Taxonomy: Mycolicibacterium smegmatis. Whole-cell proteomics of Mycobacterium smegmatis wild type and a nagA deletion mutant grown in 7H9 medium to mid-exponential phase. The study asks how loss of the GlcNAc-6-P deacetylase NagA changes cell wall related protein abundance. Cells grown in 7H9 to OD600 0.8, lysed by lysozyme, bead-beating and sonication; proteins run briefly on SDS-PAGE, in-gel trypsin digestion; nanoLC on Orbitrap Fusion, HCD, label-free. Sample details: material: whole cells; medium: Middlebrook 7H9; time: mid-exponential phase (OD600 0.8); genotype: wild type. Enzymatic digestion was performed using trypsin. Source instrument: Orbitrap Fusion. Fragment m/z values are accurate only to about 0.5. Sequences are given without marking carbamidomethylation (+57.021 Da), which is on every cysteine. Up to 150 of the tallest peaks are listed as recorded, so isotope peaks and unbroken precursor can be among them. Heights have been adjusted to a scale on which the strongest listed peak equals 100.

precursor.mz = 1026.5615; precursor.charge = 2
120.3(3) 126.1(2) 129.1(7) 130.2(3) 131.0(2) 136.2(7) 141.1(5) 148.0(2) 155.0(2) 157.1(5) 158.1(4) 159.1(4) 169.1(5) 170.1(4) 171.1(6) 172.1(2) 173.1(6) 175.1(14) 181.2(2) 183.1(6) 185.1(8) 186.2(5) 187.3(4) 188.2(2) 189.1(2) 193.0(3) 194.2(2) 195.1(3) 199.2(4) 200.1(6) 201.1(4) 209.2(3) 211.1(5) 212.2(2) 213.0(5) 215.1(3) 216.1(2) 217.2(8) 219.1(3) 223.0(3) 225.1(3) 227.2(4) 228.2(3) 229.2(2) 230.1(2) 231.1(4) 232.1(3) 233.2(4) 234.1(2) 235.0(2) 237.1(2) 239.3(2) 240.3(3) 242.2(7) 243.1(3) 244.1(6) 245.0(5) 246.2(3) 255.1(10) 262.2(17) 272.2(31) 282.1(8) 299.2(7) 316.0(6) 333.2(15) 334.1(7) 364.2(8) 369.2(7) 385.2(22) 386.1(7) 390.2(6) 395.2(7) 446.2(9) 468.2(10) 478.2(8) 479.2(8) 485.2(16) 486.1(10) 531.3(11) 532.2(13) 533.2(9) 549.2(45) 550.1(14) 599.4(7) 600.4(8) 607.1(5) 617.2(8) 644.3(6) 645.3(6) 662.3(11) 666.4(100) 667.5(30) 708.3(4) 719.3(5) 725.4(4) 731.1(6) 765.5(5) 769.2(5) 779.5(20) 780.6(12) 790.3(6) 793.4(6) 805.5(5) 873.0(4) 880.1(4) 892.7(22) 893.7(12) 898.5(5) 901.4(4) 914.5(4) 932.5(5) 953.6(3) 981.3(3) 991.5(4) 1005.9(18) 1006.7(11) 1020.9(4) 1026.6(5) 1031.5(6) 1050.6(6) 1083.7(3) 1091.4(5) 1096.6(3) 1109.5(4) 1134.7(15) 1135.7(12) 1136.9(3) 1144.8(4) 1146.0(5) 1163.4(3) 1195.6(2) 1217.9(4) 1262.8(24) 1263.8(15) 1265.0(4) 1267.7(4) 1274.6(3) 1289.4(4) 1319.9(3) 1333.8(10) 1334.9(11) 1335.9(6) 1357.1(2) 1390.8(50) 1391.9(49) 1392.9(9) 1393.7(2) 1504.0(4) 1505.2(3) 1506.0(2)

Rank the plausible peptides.
SEM(+15.99)NAIGAQEILLPALLPR (confident, 99%)

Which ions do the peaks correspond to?
ion	m/z
y1-H2O	157.1
y1	175.1
a2	189.1
b2	217.2
y2-NH3	255.1
y2	272.2
b3	364.2
y3	385.2
y3 isotope	386.1
b4	478.2
b5-H2O	531.3
b5-NH3	532.2
b5	549.2
b5 isotope	550.1
b6-H2O	644.3
b6	662.3
y6	666.4
y6 isotope	667.5
b7	719.3
y7	779.5
y7 isotope	780.6
b8	790.3
y8	892.7
y8 isotope	893.7
b9-NH3	901.4
y10	1134.7
y10 isotope	1135.7
y11	1262.8
y11 isotope	1263.8
y12	1333.8
y13	1390.8
y13 isotope	1391.9
y14	1504.0

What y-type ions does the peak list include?
y1, y2, y3, y6, y7, y8, y10, y11, y12, y13 and y14.

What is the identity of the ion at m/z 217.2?
m/z: 217.2 | Ion: b2 | Description: the first 2 residues (SE), charge 1+

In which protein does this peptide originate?
Proline--tRNA ligase (proS, A0QVM0), residues 61 to 79.

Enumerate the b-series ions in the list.
b2, b3, b4, b5, b6, b7 and b8.